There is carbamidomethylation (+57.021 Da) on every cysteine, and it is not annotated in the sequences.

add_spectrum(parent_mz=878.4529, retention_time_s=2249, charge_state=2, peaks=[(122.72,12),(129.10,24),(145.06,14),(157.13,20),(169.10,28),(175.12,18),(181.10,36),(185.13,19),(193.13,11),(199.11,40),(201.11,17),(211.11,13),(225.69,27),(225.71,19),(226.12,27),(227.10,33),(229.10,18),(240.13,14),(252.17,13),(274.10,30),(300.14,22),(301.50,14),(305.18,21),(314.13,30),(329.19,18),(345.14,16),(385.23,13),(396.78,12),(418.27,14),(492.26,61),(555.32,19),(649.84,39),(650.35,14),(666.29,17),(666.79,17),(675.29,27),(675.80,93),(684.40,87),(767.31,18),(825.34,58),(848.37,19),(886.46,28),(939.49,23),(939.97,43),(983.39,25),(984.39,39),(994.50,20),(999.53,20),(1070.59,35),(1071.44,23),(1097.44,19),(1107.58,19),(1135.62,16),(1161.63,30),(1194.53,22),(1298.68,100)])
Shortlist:
- LASGEPMAIETTHLSAK (confident)
PTMs: none
Formula: C75H126N20O26S
Precursor error: +2.3 ppm
Share of listed intensity explained: 28%
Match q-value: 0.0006
Protein: GntR family transcriptional regulator (OGH68_24475, A0ABY6IEH1)
Protein positions: 145-161
Peak identities:
129.10,y1-H2O
157.13,a2
185.13,b2
274.10,internal-SGE
300.14,internal-PMA
305.18,y3
329.19,b4
345.14,internal-ASGE
418.27,y4
555.32,y5
649.84,y12++
886.46,y8
999.53,y9
1070.59,y10
1298.68,y12

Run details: This sample is of Streptomyces peucetius subsp. caesius origin. The protease used was trypsin. Which instrument and fragmentation? Q Exactive HF and HCD.